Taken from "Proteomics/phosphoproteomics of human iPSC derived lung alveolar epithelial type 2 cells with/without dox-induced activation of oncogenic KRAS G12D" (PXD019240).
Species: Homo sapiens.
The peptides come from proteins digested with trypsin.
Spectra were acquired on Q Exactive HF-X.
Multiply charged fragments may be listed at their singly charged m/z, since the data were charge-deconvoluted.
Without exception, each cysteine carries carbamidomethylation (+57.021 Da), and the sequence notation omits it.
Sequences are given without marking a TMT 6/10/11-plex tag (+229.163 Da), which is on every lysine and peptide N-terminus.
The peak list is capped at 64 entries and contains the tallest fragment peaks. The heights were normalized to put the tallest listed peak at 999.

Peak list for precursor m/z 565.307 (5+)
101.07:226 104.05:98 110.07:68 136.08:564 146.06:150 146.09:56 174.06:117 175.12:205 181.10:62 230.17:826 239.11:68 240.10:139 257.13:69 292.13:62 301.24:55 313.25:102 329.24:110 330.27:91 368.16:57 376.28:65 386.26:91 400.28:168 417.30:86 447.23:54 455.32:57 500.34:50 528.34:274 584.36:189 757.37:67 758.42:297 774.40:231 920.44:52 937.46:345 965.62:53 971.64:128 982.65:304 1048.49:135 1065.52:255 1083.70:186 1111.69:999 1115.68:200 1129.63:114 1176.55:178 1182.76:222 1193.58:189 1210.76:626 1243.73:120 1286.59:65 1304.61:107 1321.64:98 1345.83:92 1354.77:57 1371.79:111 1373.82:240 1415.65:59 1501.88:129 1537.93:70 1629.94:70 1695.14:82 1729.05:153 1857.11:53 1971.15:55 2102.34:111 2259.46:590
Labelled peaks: 175.12 (y1 +R); 774.40 (y8); 937.46 (y9 +Y); 1065.52 (y10 +Q); 1193.58 (y11 +Q); 1321.64 (y12 +Q); 329.24 (b1 +V); 400.28 (b2 +A); 528.34 (b3 +Q); 982.65 (b5 +PK); 1111.69 (b6 +E); 1210.76 (b7 +V); 1373.82 (b8 +Y); 1501.88 (b9 +Q); 1629.94 (b10 +Q); 757.37 (y8-NH3); 920.44 (y9-NH3); 1048.49 (y10-NH3); 1176.55 (y11-NH3); 1304.61 (y12-NH3); 965.62 (b5-NH3); 301.24 (a1); 500.34 (a3); 1083.70 (a6); 1182.76 (a7); 1345.83 (a8); 257.13 (internal-QQ); 292.13 (internal-YQ); 455.32 (internal-PK); 584.36 (internal-PKE); 101.07 (immonium Q); 136.08 (immonium Y); 230.17 (whole tag)
Best hit: VAQPKEVYQQQQYGSGGR(+14.02)GNR
How sure: 80%
Other possibilities: another sequence or form (confidence 20%)
Neutral mass: 2821.499 Da